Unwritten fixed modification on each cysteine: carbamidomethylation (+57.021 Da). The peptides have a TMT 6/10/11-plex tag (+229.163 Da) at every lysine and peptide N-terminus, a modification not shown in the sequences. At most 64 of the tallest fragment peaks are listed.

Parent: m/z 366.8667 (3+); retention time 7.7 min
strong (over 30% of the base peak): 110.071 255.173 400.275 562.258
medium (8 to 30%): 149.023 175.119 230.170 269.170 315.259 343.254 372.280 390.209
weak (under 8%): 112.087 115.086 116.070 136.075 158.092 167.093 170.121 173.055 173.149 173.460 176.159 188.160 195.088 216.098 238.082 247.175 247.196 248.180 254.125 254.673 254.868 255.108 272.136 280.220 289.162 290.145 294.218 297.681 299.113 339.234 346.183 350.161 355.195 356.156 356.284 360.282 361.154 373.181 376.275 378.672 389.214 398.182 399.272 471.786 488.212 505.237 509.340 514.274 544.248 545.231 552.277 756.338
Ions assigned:
110.071	imm. H
112.087	imm. R-NH3
158.092	y1-NH3
167.093	int(GH-CO)
173.055	int(GD)
175.119	y1
195.088	int(GH)
216.098	int(TN)
230.170	cleaved tag
269.170	b3++
272.136	y2-NH3
289.162	y2
297.681	b4++
315.259	a1
343.254	b1
350.161	y6++
355.195	b5++
372.280	a2
373.181	y3-NH3
378.672	y7++
390.209	y3
400.275	b2
488.212	y4-NH3
505.237	y4
509.340	a3
544.248	y5-H2O
545.231	y5-NH3
562.258	y5
756.338	y7
Assignment: LGHGDTNR 99%
Mods: only the fixed ones; Elemental formula: C42[13C]4H76N15[15N]O15; Calculated monoisotopic mass: 1097.5781 Da; Mass error: +0.2 ppm; Intensity explained: 77%; Bonds covered: 7 of 7; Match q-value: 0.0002; Protein match: Probable E3 ubiquitin-protein ligase HERC1 (HERC1, Q15751); Residues: 594-601; Taxon: Homo sapiens; Precursor neutral mass: 1097.578 Da; Residues the ladder does not order: none

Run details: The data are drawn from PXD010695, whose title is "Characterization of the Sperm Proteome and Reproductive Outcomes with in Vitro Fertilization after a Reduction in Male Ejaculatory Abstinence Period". This one is from Homo sapiens. Sample conditions: material: sperm from semen; clinical group: normal. The peptides result from digestion with trypsin. Setup: Orbitrap Fusion, HCD.